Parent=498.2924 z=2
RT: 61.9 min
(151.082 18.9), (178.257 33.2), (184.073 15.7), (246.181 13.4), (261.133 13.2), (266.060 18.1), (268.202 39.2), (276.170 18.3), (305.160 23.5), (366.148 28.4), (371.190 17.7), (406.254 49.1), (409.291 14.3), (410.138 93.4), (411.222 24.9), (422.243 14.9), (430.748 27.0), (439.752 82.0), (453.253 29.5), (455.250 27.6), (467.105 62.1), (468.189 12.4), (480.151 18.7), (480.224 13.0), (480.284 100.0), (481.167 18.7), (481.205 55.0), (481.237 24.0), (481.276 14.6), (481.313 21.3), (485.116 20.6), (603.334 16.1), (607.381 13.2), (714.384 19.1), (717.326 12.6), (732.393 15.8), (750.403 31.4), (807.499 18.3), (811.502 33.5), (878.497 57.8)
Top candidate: STTVTLFKV
Confidence in the match: confident
Modifications: none; Formula: C46H78N10O14; Calculated mass: 994.5699 Da; Backbone bonds with an ion: 5 of 8; Organism: Homo sapiens; Order not shown by the fragments: S1-T2, T3-V4, T5-L6
Marked peaks: y2 at 246.181, b4-H2O at 371.190, b8-H2O 2+ at 430.748, b8 2+ at 439.752, b6 at 603.334, y5 at 607.381, b7-H2O at 732.393, b7 at 750.403, y7 at 807.499, b8 at 878.497

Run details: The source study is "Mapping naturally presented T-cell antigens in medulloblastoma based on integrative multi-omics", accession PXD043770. Sample species: Homo sapiens. Experimental condition: material: brain tumor tissue; clinical group: medulloblastoma; extract: HLA class I immunoprecipitation (W6/32). No digest: the peptides were measured without adding a protease. Setup: Orbitrap Fusion Lumos, CID.